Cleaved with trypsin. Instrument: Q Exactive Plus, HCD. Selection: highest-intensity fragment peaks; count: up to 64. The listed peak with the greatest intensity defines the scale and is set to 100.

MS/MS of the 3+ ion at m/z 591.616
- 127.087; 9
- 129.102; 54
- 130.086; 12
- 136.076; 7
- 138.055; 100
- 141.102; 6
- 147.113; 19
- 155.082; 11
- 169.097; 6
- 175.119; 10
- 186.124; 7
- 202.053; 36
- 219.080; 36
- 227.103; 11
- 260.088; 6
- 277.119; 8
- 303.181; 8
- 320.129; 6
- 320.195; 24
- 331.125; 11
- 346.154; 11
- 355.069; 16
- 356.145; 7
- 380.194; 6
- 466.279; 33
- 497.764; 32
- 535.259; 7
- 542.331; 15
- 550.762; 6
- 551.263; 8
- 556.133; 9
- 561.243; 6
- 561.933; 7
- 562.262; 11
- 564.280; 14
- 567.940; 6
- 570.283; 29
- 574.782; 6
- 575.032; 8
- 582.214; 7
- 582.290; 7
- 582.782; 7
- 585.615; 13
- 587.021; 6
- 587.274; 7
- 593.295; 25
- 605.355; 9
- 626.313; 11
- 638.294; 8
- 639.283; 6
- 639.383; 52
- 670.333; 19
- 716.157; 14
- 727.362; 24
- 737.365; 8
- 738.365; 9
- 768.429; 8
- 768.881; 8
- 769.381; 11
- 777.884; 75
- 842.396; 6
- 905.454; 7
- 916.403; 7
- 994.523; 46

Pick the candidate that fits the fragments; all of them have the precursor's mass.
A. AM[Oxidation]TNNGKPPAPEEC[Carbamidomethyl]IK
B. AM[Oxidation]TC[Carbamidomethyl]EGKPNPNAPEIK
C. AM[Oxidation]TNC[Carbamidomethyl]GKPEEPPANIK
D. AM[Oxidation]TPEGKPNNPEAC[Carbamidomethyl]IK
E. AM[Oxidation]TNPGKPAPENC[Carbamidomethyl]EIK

C; AM[Oxidation]TNC[Carbamidomethyl]GKPEEPPANIK. How many b and y ions match? 6 for A, 6 for B, 12 for C, 5 for D and 7 for E.

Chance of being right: 99%
Fragment matches: 777.88 [y14++] | 129.10 [y1-H2O] | 639.38 [y6] | 994.52 [y9] | 219.08 [b2] | 497.76 [y9++] | 570.28 [prec-CH4SO+++] | 320.20 [y6++] | 727.36 [y13++] | 670.33 [y12++] | 147.11 [y1] | 542.33 [y5] | 585.62 [prec-H2O+++] | 130.09 [y1-NH3] | 346.15 [int C[Carbamidomethyl]GK] | 155.08 [b2-CH4SO] | 769.38 [y14-H2O++ M+1] | 768.43 [y7] | 768.88 [y14-H2O++] | 356.15 [int PEE] | 842.40 [y15-H2O++] | 320.13 [b3] | 567.94 [y15+++] | 380.19 [int PPAN]